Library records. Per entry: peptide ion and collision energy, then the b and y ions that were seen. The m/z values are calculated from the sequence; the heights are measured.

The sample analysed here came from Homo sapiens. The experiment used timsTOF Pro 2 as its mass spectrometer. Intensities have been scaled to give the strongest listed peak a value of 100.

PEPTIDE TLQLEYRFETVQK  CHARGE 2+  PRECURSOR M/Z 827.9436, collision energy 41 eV
275.171 = 67 [y2]
343.198 = 68 [b3]
374.240 = 32 [y3]
475.287 = 100 [y4]
585.324 = 30 [b5]
604.330 = 88 [y5]
748.388 = 32 [b6]
907.500 = 19 [y7]
1051.557 = 26 [b8]
1070.563 = 54 [y8]
1180.600 = 46 [b9]
1199.605 = 16 [y9]
1281.647 = 50 [b10]
1312.690 = 28 [y10]
1380.716 = 35 [b11]
1440.748 = 66 [y11]
1508.774 = 39 [b12]

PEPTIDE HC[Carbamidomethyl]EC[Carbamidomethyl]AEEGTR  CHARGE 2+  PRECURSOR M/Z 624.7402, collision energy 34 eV
298.097 = 77 [b2]
333.188 = 29 [y3]
462.231 = 76 [y4]
822.341 = 58 [y7]
916.292 = 29 [b7]
951.384 = 100 [y8]
1111.414 = 55 [y9]

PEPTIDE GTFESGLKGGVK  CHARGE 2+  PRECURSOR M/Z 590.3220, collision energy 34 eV
360.224 = 83 [y4]
435.187 = 89 [b4]
488.319 = 68 [y5]
601.403 = 45 [y6]
658.425 = 90 [y7]
692.325 = 52 [b7]
745.457 = 100 [y8]
874.499 = 69 [y9]
934.463 = 20 [b10]
1021.568 = 20 [y10]
1033.531 = 89 [b11]

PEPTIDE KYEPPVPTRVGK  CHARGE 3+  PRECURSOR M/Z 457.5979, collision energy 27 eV
292.166 = 77 [b2]
303.203 = 43 [y3]
329.206 = 70 [y6^2+]
421.208 = 40 [b3]
475.793 = 63 [y9^2+]
518.261 = 92 [b4]
560.352 = 47 [y5]
615.314 = 42 [b5]
657.404 = 100 [y6]
714.382 = 14 [b6]
756.473 = 42 [y7]

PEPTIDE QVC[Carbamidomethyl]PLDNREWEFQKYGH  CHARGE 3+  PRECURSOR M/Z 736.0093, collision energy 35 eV
228.134 = 29 [b2]
376.162 = 28 [y3]
388.165 = 32 [b3]
504.257 = 19 [y4]
632.315 = 17 [y5]
690.328 = 26 [y10^2+]
713.329 = 16 [b6]
714.322 = 30 [b11^2+]
747.350 = 35 [y11^2+]
779.383 = 7 [y6]
804.863 = 25 [y12^2+]
909.932 = 100 [y14^2+]
989.947 = 30 [y15^2+]
1025.976 = 25 [b16^2+]
1039.481 = 25 [y16^2+]

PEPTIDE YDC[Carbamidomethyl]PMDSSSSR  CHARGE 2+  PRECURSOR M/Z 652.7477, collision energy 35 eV
262.151 = 43 [y2]
279.098 = 41 [b2]
349.183 = 10 [y3]
436.215 = 22 [y4]
439.128 = 100 [b3]
523.247 = 21 [y5]
638.274 = 45 [y6]
667.221 = 18 [b5]
769.315 = 18 [y7]
782.248 = 22 [b6]
866.367 = 44 [y8]
1026.398 = 52 [y9]
1141.425 = 44 [y10]

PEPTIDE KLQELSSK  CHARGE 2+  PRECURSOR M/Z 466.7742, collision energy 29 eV
234.145 = 52 [y2]
321.177 = 39 [y3]
434.261 = 17 [y4]
499.287 = 24 [b4]
563.304 = 72 [y5]
612.372 = 49 [b5]
691.362 = 26 [y6]
699.404 = 37 [b6]
786.436 = 27 [b7]
804.446 = 100 [y7]

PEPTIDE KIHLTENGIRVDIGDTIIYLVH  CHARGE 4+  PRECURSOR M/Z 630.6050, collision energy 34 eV
255.145 = 79 [y2]
368.229 = 87 [y3]
531.293 = 50 [y4]
581.838 = 100 [b10^2+]
644.377 = 73 [y5]
688.886 = 71 [b12^2+]
745.428 = 81 [b13^2+]
757.461 = 85 [y6]
773.939 = 83 [b14^2+]
831.452 = 62 [b15^2+]
836.462 = 65 [b7]
881.976 = 68 [b16^2+]
938.518 = 59 [b17^2+]
973.535 = 47 [y8]
1006.568 = 65 [b9]